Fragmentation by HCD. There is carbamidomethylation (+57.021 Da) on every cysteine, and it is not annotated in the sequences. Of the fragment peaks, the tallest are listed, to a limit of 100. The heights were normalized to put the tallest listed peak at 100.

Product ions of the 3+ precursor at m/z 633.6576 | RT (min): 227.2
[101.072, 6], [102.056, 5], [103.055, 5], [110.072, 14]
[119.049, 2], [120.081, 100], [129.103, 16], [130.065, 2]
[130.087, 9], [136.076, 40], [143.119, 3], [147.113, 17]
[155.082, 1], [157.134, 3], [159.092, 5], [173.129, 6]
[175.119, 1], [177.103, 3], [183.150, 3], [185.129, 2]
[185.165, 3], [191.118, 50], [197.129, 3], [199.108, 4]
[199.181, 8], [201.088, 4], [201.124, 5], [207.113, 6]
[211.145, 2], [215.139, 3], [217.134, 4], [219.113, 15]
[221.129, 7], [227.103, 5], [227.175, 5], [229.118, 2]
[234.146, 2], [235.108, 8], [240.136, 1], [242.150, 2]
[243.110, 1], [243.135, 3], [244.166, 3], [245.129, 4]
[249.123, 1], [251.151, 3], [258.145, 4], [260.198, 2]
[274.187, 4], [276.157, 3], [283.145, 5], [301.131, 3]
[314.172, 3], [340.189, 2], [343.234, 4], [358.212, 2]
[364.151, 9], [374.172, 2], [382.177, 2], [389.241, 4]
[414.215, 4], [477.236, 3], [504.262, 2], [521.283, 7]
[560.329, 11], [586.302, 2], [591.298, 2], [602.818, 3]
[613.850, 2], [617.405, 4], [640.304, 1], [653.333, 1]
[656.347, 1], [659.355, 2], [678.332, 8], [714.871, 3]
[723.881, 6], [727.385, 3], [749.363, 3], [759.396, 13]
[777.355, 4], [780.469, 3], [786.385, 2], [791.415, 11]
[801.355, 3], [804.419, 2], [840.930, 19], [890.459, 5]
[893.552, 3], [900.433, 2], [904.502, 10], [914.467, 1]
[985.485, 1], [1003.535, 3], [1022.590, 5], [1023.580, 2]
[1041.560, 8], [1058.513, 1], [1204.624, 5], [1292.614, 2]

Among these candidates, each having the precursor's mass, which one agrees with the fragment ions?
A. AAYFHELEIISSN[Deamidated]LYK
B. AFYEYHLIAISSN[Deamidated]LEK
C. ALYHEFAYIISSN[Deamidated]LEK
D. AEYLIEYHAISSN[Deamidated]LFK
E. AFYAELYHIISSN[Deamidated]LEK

Option E. b and y ions that find a matching peak: 3 for A, 12 for B, 10 for C, 5 for D and 19 for E.

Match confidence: confident, 99%
Peak assignments: y_1 at 147.11, y_2 at 276.16, y_3 at 389.24, y_4 at 504.26, y_5 at 591.30, y_6 at 678.33, y_7 at 791.42, y_8 at 904.50, y_9 at 1041.56, y_9++ at 521.28, y_10 at 1204.62, y_10++ at 602.82, y_11++ at 659.36, y_12++ at 723.88, y_13++ at 759.40, y_14++ at 840.93, y_15++ at 914.47, b_2 at 219.11, b_3 at 382.18, y_1-H2O at 129.10, y_1-NH3 at 130.09, y_2-H2O at 258.15, y_12-H2O++ at 714.87, a_2 at 191.12, int IS-CO at 173.13, int II-CO at 199.18, int AE at 201.09, int IS at 201.12, int YA-CO at 207.11, int EL-CO at 215.14, int II at 227.18, int N[Deamidated]L at 229.12, int YA at 235.11, int EL at 243.14, int HI at 251.15, int YH at 301.13, int AEL at 314.17, int YAE at 364.15, int LYH at 414.22, int YAEL at 477.24, immonium E at 102.06, immonium H at 110.07, immonium F at 120.08, immonium Y at 136.08